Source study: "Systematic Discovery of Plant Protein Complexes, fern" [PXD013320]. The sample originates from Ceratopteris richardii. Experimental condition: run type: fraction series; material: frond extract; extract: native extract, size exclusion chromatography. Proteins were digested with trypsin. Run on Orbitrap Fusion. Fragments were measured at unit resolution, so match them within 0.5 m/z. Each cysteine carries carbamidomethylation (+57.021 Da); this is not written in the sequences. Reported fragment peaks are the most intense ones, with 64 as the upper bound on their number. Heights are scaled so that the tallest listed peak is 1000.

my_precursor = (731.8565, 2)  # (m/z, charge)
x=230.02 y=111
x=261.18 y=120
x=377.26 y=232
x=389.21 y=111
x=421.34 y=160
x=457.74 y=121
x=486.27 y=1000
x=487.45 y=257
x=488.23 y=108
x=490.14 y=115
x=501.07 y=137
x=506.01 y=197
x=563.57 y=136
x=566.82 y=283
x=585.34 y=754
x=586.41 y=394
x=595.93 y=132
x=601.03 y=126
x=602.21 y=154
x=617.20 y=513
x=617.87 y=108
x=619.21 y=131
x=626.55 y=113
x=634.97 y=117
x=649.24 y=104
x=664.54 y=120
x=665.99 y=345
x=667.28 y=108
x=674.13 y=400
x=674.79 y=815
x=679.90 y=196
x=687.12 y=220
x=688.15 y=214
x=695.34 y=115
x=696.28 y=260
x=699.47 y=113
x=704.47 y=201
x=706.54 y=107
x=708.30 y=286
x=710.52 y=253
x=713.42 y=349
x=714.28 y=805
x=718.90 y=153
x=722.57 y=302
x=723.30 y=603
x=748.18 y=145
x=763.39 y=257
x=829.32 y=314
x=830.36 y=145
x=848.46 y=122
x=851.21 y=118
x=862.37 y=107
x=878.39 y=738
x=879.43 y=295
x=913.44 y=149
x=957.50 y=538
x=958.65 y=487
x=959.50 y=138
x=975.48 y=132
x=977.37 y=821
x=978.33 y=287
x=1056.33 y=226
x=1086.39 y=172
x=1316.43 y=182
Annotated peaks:
389.21  y3
486.27  y4
585.34  y5
829.32  y7
957.50  y8
674.79  y11++
230.02  b2
377.26  b3
763.39  b6
878.39  b7
977.37  b8
617.20  b5-NH3 or y10++
723.30  precursor-H2O++
487.45  y4 iso1
830.36  y7 iso1
879.43  b7 iso1
978.33  b8 iso1
Sequences that fit:
1. DNFEKEDVPLEK (near certain, 99%)
Molecular formula: C64H99N15O24; Precursor error: -0.2 ppm; Bonds covered: 9 of 11